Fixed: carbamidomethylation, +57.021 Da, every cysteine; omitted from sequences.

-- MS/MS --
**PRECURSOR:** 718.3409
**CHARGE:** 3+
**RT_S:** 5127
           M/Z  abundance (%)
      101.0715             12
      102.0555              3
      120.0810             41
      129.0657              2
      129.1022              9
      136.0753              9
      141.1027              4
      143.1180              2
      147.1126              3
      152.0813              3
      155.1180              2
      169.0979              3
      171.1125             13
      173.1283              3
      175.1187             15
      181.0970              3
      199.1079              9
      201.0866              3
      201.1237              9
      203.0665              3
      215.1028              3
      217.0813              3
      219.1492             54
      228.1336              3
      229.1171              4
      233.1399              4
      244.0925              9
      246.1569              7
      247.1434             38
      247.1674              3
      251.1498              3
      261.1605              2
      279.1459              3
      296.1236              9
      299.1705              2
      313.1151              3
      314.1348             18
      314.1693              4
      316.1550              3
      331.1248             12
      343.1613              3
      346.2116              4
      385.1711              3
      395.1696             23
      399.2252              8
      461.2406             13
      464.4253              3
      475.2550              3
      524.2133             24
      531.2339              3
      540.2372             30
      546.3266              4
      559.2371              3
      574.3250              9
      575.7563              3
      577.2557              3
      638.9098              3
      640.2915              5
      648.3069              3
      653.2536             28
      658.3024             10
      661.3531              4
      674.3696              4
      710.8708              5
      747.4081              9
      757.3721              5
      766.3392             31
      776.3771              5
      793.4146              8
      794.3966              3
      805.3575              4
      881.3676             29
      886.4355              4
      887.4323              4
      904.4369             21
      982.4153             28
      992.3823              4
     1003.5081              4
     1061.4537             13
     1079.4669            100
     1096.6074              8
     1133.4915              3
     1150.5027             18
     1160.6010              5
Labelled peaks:
y1 +R	175.1187
y3 +GM(diox)	395.1696
y4 +E	524.2133
y5 +E	653.2536
y6 +I	766.3392
y7 +D	881.3676
y8 +T	982.4153
y9 +P	1079.4669
y9++	540.2372
y10 +A	1150.5027
y10++	575.7563
b2 +FV	247.1434
b3 +V	346.2116
b4 +D	461.2406
b5 +L	574.3250
b6 +S	661.3531
b7 +D	776.3771
b8 +Q	904.4369
b9 +V	1003.5081
y9-H2O	1061.4537
y9-H2O++	531.2339
b8-H2O	886.4355
a2	219.1492
a5	546.3266
int AP-CO	141.1027
int VA-CO	143.1180
int AP	169.0979
int VA	171.1125
int LS-CO	173.1283
int PT-H2O	181.0970
int PT	199.1079
int LS	201.1237
int SD	203.0665
int VD	215.1028
int TD	217.0813
int QV	228.1336
int DL	229.1171
int DQ	244.0925
int PTD-H2O	296.1236
int QVA	299.1705
int SDQ-H2O	313.1151
int PTD	314.1348
int VVD	314.1693
int SDQ	331.1248
int DQV	343.1613
int APTD	385.1711
immonium Q	101.0715
immonium E	102.0555
immonium F	120.0810
b8-H2O isotope	887.4323
Potential peptides:
  FVVDLSDQVAPTDIEEGM(diox)R	0.85
PTMs: dioxidation on M18 | Error: +0.7 ppm | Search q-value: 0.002 | Protein's organism: Homo sapiens | Observed mass: 2152.001 Da

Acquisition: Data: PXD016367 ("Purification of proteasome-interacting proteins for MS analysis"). Sample species: Homo sapiens. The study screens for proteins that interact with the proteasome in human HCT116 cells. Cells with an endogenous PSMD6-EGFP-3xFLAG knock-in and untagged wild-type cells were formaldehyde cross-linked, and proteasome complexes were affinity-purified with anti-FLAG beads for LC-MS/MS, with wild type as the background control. Conditions of this sample: strain: HCT116; material: cells; genotype: PSMD6-EGFP-3xFLAG knock-in (homozygous); treatment: formaldehyde cross-linking 0.2%; extract: anti-FLAG pull-down, FLAG peptide elution. Cleaved with trypsin. Precursors were fragmented using HCD; instrument: Q Exactive.